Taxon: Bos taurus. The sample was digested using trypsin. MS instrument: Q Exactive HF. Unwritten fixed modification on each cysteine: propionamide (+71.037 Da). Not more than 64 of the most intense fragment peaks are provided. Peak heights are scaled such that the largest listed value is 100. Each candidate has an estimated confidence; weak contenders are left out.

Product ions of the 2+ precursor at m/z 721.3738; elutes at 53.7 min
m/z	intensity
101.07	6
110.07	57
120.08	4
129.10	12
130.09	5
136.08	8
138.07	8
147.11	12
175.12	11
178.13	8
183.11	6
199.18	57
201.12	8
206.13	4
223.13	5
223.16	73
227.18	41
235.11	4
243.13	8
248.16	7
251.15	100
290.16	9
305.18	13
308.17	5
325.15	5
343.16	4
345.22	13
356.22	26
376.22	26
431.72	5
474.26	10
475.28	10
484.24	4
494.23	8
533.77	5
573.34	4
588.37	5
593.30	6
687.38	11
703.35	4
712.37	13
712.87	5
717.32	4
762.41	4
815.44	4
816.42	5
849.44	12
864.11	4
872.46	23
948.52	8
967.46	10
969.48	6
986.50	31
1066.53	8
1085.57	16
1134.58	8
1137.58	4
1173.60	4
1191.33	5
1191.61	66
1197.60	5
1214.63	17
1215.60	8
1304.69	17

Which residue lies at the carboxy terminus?
Lysine [K].

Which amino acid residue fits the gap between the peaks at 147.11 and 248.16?
With a residue mass of 101.05, threonine (T) matches the gap of 101.05.

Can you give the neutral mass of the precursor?
M = (m/z − 1.00728) × 2 = 1440.733 Da.

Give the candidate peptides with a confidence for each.
- HLGGEVSCLVAGTK	99%

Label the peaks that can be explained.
[(110.07, "immonium H"), (129.10, "y1-H2O"), (130.09, "y1-NH3"), (147.11, "y1"), (223.16, "a2"), (248.16, "y2"), (251.15, "b2"), (290.16, "b3-H2O"), (305.18, "y3"), (308.17, "b3"), (343.16, "int GGEV"), (376.22, "y4"), (475.28, "y5"), (484.24, "b9^2"), (494.23, "b5"), (533.77, "b10^2"), (588.37, "y6"), (593.30, "b6"), (712.37, "prec-H2O^2"), (712.87, "prec-NH3^2"), (762.41, "y7"), (849.44, "y8"), (948.52, "y9"), (967.46, "b9"), (1066.53, "b10"), (1134.58, "y11"), (1137.58, "b11"), (1173.60, "y12-H2O"), (1191.61, "y12"), (1304.69, "y13")]
Probable second peptide in the scan: LIEVNGQNVEGLR, 2+, precursor 720.89. Ions: y1 175.12, b2 227.18, y3 345.22, b3 356.22, y4 474.26, y5 573.34, y6 687.38, y7 815.44, y8 872.46, y9 986.50, y10 1085.57